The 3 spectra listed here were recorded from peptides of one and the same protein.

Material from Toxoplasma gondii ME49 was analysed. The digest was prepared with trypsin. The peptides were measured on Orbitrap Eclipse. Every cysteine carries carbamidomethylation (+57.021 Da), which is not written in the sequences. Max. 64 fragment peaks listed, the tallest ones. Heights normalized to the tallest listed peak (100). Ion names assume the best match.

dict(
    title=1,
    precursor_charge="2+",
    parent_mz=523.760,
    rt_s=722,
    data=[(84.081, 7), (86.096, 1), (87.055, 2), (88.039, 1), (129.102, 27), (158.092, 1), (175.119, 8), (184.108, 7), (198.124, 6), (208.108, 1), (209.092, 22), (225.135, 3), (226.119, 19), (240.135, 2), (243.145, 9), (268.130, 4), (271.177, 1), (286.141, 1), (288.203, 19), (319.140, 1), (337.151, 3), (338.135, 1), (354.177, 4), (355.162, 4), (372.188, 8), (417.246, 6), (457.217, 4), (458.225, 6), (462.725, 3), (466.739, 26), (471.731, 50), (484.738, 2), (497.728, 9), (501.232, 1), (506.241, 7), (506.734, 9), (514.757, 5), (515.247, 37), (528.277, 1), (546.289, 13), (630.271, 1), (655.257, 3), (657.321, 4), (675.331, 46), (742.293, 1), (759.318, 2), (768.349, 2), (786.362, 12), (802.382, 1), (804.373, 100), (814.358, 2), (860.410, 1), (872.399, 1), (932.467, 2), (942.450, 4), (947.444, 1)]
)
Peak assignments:
175.119: y1
288.203: y2
417.246: y3
546.289: y4
675.331: y5
804.373: y6
932.467: y7
466.739: y7²⁺
243.145: b2
372.188: b3
501.232: b4
630.271: b5
759.318: b6
872.399: b7
158.092: y1-NH3
271.177: y2-NH3
528.277: y4-H2O
657.321: y5-H2O
786.362: y6-H2O
458.225: y7-NH3²⁺
225.135: b2-H2O
226.119: b2-NH3
354.177: b3-H2O
355.162: b3-NH3
742.293: b6-NH3
87.055: a1
514.757: p-H2O²⁺
515.247: p-NH3²⁺
84.081: Imm-K-NH3
86.096: Imm-L/I
Sequences that fit:
#1 NKEEEELR: almost certain

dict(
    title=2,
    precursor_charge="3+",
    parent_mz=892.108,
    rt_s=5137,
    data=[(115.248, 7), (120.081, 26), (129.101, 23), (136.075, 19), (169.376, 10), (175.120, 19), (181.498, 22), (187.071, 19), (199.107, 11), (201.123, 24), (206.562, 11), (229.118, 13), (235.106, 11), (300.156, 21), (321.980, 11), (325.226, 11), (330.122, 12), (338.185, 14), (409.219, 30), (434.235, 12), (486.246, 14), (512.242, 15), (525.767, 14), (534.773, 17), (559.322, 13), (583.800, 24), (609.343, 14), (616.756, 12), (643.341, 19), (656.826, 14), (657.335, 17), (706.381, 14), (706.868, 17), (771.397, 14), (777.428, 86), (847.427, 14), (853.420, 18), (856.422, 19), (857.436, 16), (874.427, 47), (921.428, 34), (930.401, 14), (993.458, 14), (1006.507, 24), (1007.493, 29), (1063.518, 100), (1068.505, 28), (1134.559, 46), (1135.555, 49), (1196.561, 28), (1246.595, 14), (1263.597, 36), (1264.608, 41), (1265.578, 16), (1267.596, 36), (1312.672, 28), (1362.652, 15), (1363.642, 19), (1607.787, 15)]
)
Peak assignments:
175.120: y1
338.185: y2
409.219: y3
609.343: y5
777.428: y7
1006.507: y9
1063.518: y10
1134.559: y11
1263.597: y12
1362.652: y13
187.071: b2
512.242: b5
874.427: b8
486.246: b9²⁺
534.773: b10²⁺
1312.672: b12
656.826: b12²⁺
706.381: b13²⁺
1246.595: y12-NH3
856.422: b8-H2O
525.767: b10-H2O²⁺
1068.505: b21-NH3²⁺
201.123: internal SI
229.118: internal VE
235.106: internal FS
300.156: internal VEA
325.226: internal PVK
559.322: internal PVKFS
120.081: Imm-F
136.075: Imm-Y
1135.555: y11 13C
1264.608: y12 13C
Sequences that fit:
#1 GEEPVKFSPPPFVEAGDNPASIAYR: almost certain

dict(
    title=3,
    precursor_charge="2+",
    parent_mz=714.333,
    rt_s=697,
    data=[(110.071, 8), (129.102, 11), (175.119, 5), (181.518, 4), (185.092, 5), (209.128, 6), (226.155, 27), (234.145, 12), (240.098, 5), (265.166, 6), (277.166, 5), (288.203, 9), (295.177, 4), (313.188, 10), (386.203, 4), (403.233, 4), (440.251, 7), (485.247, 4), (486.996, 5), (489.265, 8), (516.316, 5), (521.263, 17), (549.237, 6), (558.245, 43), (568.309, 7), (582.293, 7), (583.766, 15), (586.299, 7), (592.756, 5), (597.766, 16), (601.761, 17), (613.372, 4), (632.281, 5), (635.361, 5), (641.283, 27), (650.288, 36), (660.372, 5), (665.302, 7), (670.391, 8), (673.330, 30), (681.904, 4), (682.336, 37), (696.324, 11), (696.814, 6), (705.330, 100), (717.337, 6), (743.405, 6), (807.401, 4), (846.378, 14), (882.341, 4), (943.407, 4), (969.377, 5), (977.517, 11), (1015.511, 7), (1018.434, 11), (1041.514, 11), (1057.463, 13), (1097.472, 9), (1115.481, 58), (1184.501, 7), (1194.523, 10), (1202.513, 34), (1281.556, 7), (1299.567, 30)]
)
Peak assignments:
234.145: y2
485.247: y5
586.299: y6
717.337: y7
846.378: y8
1018.434: y10
1115.481: y11
558.245: y11²⁺
1202.513: y12
601.761: y12²⁺
1299.567: y13
650.288: y13²⁺
226.155: b2
313.188: b3
582.293: b6
1057.463: b11
1194.523: b12
597.766: b12²⁺
1281.556: b13
641.283: b13²⁺
129.102: y1-H2O
1097.472: y11-H2O
549.237: y11-H2O²⁺
1184.501: y12-H2O
592.756: y12-H2O²⁺
209.128: b2-NH3
295.177: b3-H2O
632.281: b13-H2O²⁺
705.330: p-H2O²⁺
185.092: internal PS
110.071: Imm-H
Sequences that fit:
#1 KPSPGDEMTGGHSK: almost certain

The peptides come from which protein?
Eukaryotic translation initiation factor 3 subunit 7, putative (TGME49_317720, A0A125YUR1).

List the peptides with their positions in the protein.
NKEEEELR (135-142), GEEPVKFSPPPFVEAGDNPASIAYR (353-377), KPSPGDEMTGGHSK (420-433).

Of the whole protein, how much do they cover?
8% (47 of 609 residues).